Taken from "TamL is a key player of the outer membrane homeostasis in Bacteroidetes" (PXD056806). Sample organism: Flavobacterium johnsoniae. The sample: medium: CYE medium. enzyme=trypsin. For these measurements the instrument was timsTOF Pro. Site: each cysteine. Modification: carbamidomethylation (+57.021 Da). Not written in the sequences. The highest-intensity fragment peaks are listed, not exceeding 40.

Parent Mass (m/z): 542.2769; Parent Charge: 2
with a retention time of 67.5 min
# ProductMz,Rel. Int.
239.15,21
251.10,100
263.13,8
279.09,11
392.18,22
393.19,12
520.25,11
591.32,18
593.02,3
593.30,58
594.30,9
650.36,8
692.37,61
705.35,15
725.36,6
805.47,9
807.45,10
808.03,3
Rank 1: DYLVGFDVR 0.65; or something unlisted 0.35
Precursor neutral mass: 1082.539 Da
Matched peaks: a2 (251.10); y6 (692.37); y5 (593.30); b3 (392.18); b2 (279.09); y7 (805.47)